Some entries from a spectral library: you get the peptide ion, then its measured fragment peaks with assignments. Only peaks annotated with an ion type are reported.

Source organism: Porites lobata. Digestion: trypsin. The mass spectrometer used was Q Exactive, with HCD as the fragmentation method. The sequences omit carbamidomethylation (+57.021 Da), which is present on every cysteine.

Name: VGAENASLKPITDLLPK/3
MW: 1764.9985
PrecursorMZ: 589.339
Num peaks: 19
129.102 56 a2
130.086 10 y1-17
147.113 22 y1
157.097 33 b2
226.155 17 y2-18
228.134 11 b3
244.165 100 y2
342.201 7 int. DLL
470.333 11 y4
540.302 7 int. PITDL
653.386 10 int. PITDLL
686.406 7 y6
705.424 8 y13^2
769.942 8 y14^2
781.481 9 y7-18
805.461 12 y15^2
833.971 49 y16^2
896.545 36 y8
1024.642 9 y9
Probability: 99%

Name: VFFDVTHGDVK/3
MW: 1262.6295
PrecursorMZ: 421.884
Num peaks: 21
110.072 4 imm. H
120.081 100 imm. F
129.102 18 y1-18
130.086 9 y1-17
147.113 18 y1
219.149 30 a2
228.170 2 y2-18
246.181 25 y2
247.144 6 b2
310.114 7 int. HGD
378.206 2 y7^2
410.169 4 int. FFD
411.161 5 int. THGD
418.229 4 y4
435.720 3 y8^2
509.254 5 y9^2
555.288 6 y5
582.787 2 y10^2
656.336 9 y6
755.404 4 y7
870.430 7 y8
Probability: 99%

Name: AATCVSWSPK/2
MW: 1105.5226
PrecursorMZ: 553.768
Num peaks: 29
84.081 16 imm. K-17
115.087 67 a2
129.102 20 y1-18
130.086 13 y1-17
133.043 16 imm. C(cam)
143.081 69 b2
147.113 35 y1
155.081 10 int. AT-18
173.092 40 int. AT
226.118 7 b3-18
226.154 16 y2-18
232.111 11 int. CV-28
244.075 11 int. TC-18
244.129 21 b3
244.165 100 y2
260.107 10 int. CV
262.085 40 int. TC
331.197 56 y3
361.152 8 int. TCV
432.208 22 y7^2
473.725 15 y8-18^2
482.730 14 y8^2
509.245 20 y9-18^2
517.276 14 y4
544.762 16 precursor-18^2
604.308 90 y5
703.377 86 y6
863.407 41 y7
964.453 22 y8
Probability: 99%

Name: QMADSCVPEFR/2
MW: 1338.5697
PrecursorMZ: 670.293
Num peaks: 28
101.071 13 a1
120.081 25 imm. F
175.119 16 y1
187.071 7 int. AD
203.066 5 int. DS
232.111 23 a2
242.096 17 b2-18
243.080 11 b2-17
260.106 15 b2
274.103 6 int. ADS
313.133 10 b3-18
314.117 13 b3-17
322.187 40 y2
331.143 7 b3
428.160 16 b4-18
429.143 24 b4-17
451.230 4 y3
515.192 7 b5-18
516.174 12 b5-17
531.255 10 y4-17
548.283 100 y4
647.351 22 y5
661.287 61 precursor-18^2
774.291 5 b7-18
807.382 16 y6
894.413 42 y7
1009.440 25 y8
1080.477 43 y9
Probability: 99%

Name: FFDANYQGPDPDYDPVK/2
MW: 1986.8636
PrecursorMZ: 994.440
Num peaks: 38
147.113 14 y1
169.133 5 int. PV-28
186.087 6 int. AN
187.071 4 int. DA
197.128 6 int. PV
213.087 4 int. PD
263.103 5 int. FD
267.149 30 a2
278.113 4 int. NY
292.129 8 int. YQ
295.144 15 b2
301.114 11 int. DAN
334.140 8 int. FDA
343.234 59 y3
349.151 7 int. ANY
406.173 4 int. NYQ
410.171 38 b3
448.183 7 int. FDAN
458.261 15 y4
464.177 9 int. DANY
481.208 8 b4
491.177 15 int. DPDY
578.224 18 b5-17
595.253 9 b5
621.324 23 y5
703.257 5 int. PDPDYD
741.288 7 b6-17
758.315 12 b6
833.404 100 y7
869.347 7 b7-17
1045.483 26 y9
1084.494 4 y10-18
1102.505 79 y10
1212.554 6 y11-18
1213.539 38 y11-17
1393.628 15 y12
1507.669 9 y13
1693.735 4 y15
Probability: 99%